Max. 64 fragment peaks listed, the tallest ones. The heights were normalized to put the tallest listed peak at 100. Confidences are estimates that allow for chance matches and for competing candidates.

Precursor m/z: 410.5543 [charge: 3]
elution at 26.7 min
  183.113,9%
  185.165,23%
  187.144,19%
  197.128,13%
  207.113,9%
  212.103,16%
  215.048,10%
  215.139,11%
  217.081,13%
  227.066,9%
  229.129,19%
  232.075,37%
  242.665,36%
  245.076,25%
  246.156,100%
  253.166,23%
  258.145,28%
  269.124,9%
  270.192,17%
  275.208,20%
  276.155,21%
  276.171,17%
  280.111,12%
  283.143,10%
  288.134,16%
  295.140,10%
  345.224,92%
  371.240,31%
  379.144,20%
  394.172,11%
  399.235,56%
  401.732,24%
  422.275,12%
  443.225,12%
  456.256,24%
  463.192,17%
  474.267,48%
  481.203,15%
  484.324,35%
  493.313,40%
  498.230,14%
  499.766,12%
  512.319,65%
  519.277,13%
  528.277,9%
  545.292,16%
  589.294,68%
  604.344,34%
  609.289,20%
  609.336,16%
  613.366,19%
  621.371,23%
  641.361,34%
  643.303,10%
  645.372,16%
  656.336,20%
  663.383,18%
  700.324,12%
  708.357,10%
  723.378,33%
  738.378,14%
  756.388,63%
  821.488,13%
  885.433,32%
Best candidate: IRELEDEVAR
Confidence in the match: very strong
Theoretical neutral mass: 1228.6412 Da
Share of listed intensity explained: 52%
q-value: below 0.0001
Organism: Chaetomium thermophilum
Order taken from the database: I1-R2
Fragment matches:
246.156,y2
345.224,y3
474.267,y4
589.294,y5
270.192,b2
399.235,b3
512.319,b4
641.361,b5
756.388,b6
885.433,b7
528.277,b9^2
229.129,y2-NH3
456.256,y4-H2O
700.324,y6-H2O
253.166,b2-NH3
738.378,b6-H2O
371.240,a3
484.324,a4
613.366,a5
217.081,ED-CO internal
227.066,ED-H2O internal
245.076,ED internal

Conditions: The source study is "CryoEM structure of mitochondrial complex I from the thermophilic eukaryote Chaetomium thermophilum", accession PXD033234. The sample comes from Thermochaetoides thermophila. Recorded for this sample: material: purified mitochondrial complex I. Cleaved with trypsin. MS instrument: Orbitrap Fusion Lumos | fragmentation: HCD.